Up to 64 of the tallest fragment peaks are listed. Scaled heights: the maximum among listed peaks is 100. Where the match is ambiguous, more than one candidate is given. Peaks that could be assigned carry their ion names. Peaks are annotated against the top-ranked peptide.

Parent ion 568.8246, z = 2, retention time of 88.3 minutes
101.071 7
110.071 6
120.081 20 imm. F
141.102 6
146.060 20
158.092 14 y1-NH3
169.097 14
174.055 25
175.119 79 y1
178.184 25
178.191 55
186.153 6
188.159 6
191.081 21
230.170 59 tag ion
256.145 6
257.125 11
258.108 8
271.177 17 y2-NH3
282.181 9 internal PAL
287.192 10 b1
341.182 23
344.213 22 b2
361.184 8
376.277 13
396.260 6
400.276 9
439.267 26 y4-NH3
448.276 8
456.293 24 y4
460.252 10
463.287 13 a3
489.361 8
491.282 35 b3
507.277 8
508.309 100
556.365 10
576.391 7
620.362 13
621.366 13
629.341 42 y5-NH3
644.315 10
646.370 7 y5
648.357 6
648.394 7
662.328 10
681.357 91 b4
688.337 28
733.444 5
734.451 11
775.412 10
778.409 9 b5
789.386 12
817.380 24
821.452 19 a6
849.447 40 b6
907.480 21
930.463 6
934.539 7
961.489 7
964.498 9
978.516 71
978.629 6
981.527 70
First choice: (+229.16)-GGFW(+3.99)PALR
Conf.: 0.90
Modifications: a TMT 6/10/11-plex tag on the N-terminus and oxidation to kynurenine on W4
Intensity explained: 41%
Bond coverage: 7 of 7
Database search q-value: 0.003
From protein: Peroxisomal membrane protein 2 (PXMP2, Q9NR77)
Organism: Homo sapiens
Neutral mass: 1135.635 Da

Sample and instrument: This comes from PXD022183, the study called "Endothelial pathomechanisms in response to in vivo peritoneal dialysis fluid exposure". The biological material was derived from Homo sapiens. The study examines how exposure to conventional glucose-based peritoneal dialysis fluid changes the proteome of peritoneal vascular endothelium. Omental arterioles were micro-dissected from biopsies of children on peritoneal dialysis and of age-matched controls with normal renal function, then compared by TMT multiplexed proteomics; a parallel in vitro endothelial cell model tested dialysis fluid with and without alanyl-glutamine. Proteolysis was carried out with trypsin. The fragmentation method was HCD, and the measurements were made on Q Exactive.